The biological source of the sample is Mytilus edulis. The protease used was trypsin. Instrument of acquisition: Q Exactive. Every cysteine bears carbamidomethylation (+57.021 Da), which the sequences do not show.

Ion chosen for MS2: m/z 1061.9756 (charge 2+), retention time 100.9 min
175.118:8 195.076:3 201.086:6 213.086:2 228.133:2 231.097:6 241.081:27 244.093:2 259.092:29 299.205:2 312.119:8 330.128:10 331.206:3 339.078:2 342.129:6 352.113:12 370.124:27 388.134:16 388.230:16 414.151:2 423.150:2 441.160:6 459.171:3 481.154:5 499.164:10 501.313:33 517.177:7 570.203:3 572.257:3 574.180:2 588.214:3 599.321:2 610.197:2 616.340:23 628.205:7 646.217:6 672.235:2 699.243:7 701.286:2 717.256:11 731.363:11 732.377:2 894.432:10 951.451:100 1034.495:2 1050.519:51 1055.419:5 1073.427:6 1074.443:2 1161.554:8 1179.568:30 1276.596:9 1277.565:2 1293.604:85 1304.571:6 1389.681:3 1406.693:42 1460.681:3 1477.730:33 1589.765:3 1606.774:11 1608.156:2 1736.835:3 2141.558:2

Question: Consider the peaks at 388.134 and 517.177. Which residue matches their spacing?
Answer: Measured gap 129.043 versus residue mass 129.043: a match to glutamate (E).

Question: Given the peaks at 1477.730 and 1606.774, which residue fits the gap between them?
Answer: The match is glutamate (E): gap 129.044, residue mass 129.043.

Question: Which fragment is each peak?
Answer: 175.118 (y1) | 201.086 (int EA) | 228.133 (int LN) | 231.097 (a2) | 241.081 (b2-18) | 244.093 (int NE) | 259.092 (b2) | 312.119 (int EEA-18) | 330.128 (int EEA) | 331.206 (y3) | 370.124 (b3-18) | 388.134 (b3) | 388.230 (y4) | 459.171 (int EEEA) | 499.164 (b4-18) | 501.313 (y5) | 517.177 (b4) | 616.340 (y6) | 628.205 (b5-18) | 646.217 (b5) | 699.243 (b6-18) | 717.256 (b6) | 731.363 (y7) | 894.432 (y8) | 951.451 (y9) | 1050.519 (y10) | 1055.419 (b9-18) | 1073.427 (b9) | 1161.554 (y11-18) | 1179.568 (y11) | 1293.604 (y12) | 1406.693 (y13) | 1477.730 (y14) | 1606.774 (y15)

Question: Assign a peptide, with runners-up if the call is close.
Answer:
#1 EEEEEALNEVGYDDIGGVR (0.99)

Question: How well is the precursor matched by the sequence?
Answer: Computed m/z 1061.9742, giving +1.3 ppm error.